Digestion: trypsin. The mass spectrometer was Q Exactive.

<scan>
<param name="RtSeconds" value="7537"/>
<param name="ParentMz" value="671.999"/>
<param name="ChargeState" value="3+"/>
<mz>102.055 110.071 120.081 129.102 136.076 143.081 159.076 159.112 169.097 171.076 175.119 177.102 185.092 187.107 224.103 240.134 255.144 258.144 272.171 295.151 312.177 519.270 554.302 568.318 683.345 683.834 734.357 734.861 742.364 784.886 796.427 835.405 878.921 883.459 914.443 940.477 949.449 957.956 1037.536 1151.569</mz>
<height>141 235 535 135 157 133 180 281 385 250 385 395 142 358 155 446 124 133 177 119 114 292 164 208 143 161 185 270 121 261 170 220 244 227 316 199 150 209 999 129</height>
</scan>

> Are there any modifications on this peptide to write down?
No modification to report.

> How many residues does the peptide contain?
Residues: 19.

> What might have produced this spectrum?
VSASTTTNTNPGSLEEIHR
Conf.: almost certain
Runners-up: none in contention

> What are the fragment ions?
175.119 y1, 312.177 y2, 554.302 y4, 683.345 y5, 796.427 y6, 883.459 y7, 940.477 y8, 1037.536 y9, 519.270 y9 2+, 1151.569 y10, 683.834 y12 2+, 734.357 y13 2+, 784.886 y14 2+, 835.405 y15 2+, 878.921 y16 2+, 914.443 y17 2+, 957.956 y18 2+, 187.107 b2, 258.144 b3, 295.151 y2-NH3, 949.449 y18-NH3 2+, 169.097 b2-H2O, 240.134 b3-H2O, 159.112 a2, 159.076 SA internal, 102.055 E immonium, 110.071 H immonium, 734.861 y13 2+ M+1

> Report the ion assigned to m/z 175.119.
The identity of the m/z 175.119 peak is y1: the last residue (R), charge 1+.

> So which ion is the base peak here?
The ion observed at m/z 1037.536 is y9. It represents the last 9 residues (PGSLEEIHR), charge 1+.